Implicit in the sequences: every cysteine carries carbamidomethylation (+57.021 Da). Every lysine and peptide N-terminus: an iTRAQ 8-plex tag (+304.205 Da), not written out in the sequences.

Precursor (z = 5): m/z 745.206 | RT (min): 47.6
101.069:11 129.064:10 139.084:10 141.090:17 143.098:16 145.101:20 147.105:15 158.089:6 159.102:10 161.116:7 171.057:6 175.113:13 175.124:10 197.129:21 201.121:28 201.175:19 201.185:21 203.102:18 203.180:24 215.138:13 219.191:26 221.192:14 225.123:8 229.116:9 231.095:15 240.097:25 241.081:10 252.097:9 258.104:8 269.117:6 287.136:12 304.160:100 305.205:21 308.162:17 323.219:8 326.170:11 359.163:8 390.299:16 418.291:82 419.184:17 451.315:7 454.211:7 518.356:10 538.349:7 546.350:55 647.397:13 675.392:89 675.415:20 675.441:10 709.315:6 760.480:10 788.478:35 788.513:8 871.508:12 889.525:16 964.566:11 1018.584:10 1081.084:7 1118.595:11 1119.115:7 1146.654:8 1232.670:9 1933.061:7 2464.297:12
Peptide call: IQEITEQLDITTSEYEKEKLNER, very likely
Mods: only the fixed ones | Formula: C141[13C]21H269N40[15N]3O55 | Monoisotopic mass: 3721.0190 Da | Explained intensity: 52% | Source protein: 60 kDa heat shock protein, mitochondrial (Hspd1, P63038) | Protein positions: 371-393 | Organism: Mus musculus | Observed mass: 3720.994 Da | Order not fixed by the main ion series: E6-N21, E22-R23
Matched peaks: 101.069 imm Q | 158.089 y1-17 | 197.129 IT-18 internal | 201.121 LD-28 internal | 203.102 TT internal | 215.138 IT internal | 229.116 LD internal | 231.095 TE internal | 287.136 y2-17 | 304.160 y2 | 390.299 a1 | 418.291 b1 | 518.356 a2 | 546.350 b2 | 647.397 a3 | 675.392 b3 | 760.480 a4 | 788.478 b4 | 871.508 b5-18 | 889.525 b5

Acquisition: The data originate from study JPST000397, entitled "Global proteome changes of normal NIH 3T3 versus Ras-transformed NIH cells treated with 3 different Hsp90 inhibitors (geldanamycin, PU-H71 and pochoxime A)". Origin (species): Mus musculus. Sample details: material: cultured fibroblast cells; time: 24 h treatment; medium: DMEM with 10% fetal bovine serum; mixed in run: normal NIH-3T3 and Ras-transformed NIH-3T3 cells treated with vehicle (DMSO), geldanamycin, PU-H71 or pochoxime A. Digestion was done with trypsin. The instrument used was TripleTOF 5600.